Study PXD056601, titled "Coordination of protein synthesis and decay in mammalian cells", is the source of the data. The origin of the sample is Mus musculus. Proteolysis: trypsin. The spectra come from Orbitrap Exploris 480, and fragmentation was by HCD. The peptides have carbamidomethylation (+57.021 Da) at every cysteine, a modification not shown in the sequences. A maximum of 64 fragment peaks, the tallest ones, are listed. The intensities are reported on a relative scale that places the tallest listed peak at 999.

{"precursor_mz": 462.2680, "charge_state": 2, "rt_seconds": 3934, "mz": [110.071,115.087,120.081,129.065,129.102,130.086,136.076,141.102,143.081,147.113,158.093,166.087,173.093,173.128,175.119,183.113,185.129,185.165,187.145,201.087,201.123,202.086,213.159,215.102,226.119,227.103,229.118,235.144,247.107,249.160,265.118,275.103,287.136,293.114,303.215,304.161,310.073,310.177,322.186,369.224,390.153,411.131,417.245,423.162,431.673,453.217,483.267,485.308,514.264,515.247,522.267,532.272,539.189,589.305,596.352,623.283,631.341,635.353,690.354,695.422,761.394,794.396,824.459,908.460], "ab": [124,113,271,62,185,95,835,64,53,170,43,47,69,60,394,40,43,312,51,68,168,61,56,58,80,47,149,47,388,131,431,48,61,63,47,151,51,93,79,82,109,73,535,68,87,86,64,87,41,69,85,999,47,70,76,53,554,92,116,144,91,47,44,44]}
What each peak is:
175.119 → y1
201.123 → a2
229.118 → b2
695.422 → y6
310.177 → b3-H2O
369.224 → y3
596.352 → y5
483.267 → y4
824.459 → y7
158.093 → y1-NH3
Best candidate: VEVLNPPR
Assignment confidence: 0.90
Modifications: none
Formula: C41H70N12O12
Theoretical neutral mass: 922.5236 Da
Matched intensity: 14%
Cleavages seen: 6 of 7
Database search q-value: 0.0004
Source protein: Ubiquitin-like domain-containing CTD phosphatase 1 (Ublcp1, Q8BGR9)
Organism: Mus musculus
Measured neutral mass: 922.521 Da
Probable second peptide in the scan: YLAEFATGNDRK [z=3] - y1 147.113, y2 303.215, y5 589.305, y6 690.354, y7 761.394, y8 908.460